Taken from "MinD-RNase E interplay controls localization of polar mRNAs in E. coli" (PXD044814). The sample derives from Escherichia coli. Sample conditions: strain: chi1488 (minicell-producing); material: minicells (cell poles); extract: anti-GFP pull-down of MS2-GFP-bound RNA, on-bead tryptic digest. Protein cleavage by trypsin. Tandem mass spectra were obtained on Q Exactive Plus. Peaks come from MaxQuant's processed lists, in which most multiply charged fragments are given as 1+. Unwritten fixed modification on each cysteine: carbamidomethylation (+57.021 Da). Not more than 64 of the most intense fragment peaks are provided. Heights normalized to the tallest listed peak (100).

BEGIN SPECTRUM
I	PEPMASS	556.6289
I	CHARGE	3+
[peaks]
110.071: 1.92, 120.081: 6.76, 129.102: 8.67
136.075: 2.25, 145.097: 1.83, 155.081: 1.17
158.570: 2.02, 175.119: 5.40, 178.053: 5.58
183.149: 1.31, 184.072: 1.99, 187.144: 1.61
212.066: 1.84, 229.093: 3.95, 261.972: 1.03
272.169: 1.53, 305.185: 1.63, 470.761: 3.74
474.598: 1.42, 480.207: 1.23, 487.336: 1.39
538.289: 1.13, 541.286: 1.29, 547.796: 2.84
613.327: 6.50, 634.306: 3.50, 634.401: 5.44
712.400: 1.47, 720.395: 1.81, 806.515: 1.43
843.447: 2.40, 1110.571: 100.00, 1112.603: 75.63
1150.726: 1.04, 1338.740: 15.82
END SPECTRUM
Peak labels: y3 +GTK 305.19, y7 806.52, y12 1338.74, y13(2+) +T 720.40, b2 +NN 229.09, y1-H2O 129.10, b2-NH3 212.07, Imm-F 120.08, Imm-Y 136.08
Proposed peptides: {"NNTPGNYTFILKGTK": "90%"}
Mods: none
Monoisotopic mass: 1666.8679 Da
Explained intensity: 16%
Cleavages seen: 4 of 14
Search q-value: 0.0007
Organism: Escherichia coli